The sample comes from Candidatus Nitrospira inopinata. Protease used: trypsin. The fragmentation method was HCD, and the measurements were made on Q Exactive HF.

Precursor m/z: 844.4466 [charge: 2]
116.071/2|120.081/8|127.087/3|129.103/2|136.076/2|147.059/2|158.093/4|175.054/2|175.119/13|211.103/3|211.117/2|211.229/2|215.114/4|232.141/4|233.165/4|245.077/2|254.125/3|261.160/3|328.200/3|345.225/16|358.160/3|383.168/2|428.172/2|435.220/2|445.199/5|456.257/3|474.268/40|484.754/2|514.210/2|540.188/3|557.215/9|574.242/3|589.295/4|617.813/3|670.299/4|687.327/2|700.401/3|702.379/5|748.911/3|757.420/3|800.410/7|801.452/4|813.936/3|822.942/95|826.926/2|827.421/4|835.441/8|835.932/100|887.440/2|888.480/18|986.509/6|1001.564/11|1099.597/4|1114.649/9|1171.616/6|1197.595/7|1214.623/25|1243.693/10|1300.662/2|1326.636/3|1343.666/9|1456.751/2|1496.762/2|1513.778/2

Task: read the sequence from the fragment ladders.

Neutral mass 1686.879 Da (precursor m/z 844.4466, 2+).

The y series is read from the C-terminus and starts from water plus a proton (19.018):
y1 175.119: +156.101 = R
y2 232.141: +57.022 = G
y3 345.225: +113.084 = L/I
y4 474.268: +129.043 = E
y5 589.295: +115.027 = D
y6 702.379: +113.084 = L/I
y7 801.452: +99.073 = V
y8 888.480: +87.028 = S
y9 1001.564: +113.084 = L/I
y10 1114.649: +113.085 = L/I
y11 1243.693: +129.044 = E
The gap from the last y ion to the whole peptide (MH+) is 444.19, which corresponds to unidentified residues

Start at 1.007 (a proton) and follow the b series from the N-terminus:
b ion 175.054: +174.047 = a mass that would fit S + S
b ion 445.199: +270.145 = a gap that could be N + R
b ion 574.242: +129.043 = E
b ion 687.327: +113.085 = L/I
b ion 800.410: +113.083 = L/I
b ion 887.440: +87.030 = S
b ion 986.509: +99.069 = V
b ion 1099.597: +113.088 = L/I
b ion 1214.623: +115.026 = D
b ion 1343.666: +129.043 = E
b ion 1456.751: +113.085 = L/I
b ion 1513.778: +57.027 = G
Mass difference, last b ion to MH+ minus H2O: 156.10 = R

Putting the steps together: [174.047 Da][270.145 Da]ELLSVLDELGR. This is not a full sequence. I and L are not distinguished.

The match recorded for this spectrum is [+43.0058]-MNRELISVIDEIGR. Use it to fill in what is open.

- [+43.0058]-M: calculated 174.046, observed 174.047
- NR: calculated 270.144, observed 270.145
Peptide mass: 1686.872 Da (calculated).

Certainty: highly likely
Labelled peaks: 147.059 a1, 158.093 y1-NH3, 175.054 b1, 175.119 y1, 215.114 y2-NH3, 232.141 y2, 245.077 internal DE, 328.200 y3-NH3, 345.225 y3, 358.160 internal IDE, 428.172 b3-NH3, 435.220 b7-H2O 2+, 445.199 b3, 456.257 y4-H2O, 474.268 y4, 484.754 b8-H2O 2+, 557.215 b4-NH3, 574.242 b4, 589.295 y5, 670.299 b5-NH3, 687.327 b5, 700.401 y12 2+, 702.379 y6, 748.911 y13-NH3 2+, 757.420 y13 2+, 800.410 b6, 801.452 y7, 835.441 precursor-H2O 2+, 835.932 precursor-NH3 2+, 887.440 b7, 888.480 y8, 986.509 b8, 1001.564 y9, 1099.597 b9, 1114.649 y10, 1197.595 b10-NH3, 1214.623 b10, 1243.693 y11, 1326.636 b11-NH3, 1343.666 b11, 1456.751 b12, 1513.778 b13